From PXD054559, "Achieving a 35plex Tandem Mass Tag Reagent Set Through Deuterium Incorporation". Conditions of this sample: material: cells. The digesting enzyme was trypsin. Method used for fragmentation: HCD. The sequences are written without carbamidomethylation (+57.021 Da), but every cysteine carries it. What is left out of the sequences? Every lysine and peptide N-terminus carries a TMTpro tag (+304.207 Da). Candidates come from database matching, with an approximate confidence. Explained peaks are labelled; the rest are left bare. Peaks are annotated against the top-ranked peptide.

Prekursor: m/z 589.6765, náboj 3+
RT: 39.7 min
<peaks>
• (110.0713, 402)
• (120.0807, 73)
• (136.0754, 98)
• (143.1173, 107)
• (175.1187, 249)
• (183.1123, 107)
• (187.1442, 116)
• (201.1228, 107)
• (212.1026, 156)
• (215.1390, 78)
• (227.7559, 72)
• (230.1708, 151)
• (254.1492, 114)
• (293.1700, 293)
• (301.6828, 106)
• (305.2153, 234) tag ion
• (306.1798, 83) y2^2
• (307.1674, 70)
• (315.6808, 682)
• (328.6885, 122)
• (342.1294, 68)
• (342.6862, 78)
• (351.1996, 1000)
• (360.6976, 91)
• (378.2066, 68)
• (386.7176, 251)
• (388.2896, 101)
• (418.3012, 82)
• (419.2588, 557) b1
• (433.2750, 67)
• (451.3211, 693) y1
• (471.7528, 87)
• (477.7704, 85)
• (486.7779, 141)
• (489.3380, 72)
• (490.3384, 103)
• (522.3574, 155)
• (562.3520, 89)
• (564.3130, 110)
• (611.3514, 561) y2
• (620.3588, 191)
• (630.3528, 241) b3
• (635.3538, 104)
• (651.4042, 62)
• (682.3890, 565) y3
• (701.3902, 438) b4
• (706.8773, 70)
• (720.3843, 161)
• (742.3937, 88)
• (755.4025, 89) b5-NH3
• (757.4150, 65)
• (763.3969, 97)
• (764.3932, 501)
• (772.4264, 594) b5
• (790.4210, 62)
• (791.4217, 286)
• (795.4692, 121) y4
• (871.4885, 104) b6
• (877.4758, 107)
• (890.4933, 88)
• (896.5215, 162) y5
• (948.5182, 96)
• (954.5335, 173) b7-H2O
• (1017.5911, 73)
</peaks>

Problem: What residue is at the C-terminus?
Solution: K (lysine).

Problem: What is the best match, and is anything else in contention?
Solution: NPNAAVTLACK
Est. probability: 99%

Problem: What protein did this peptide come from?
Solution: DNA excision repair protein ERCC-6 (ERCC6, Q03468), residues 653 to 663.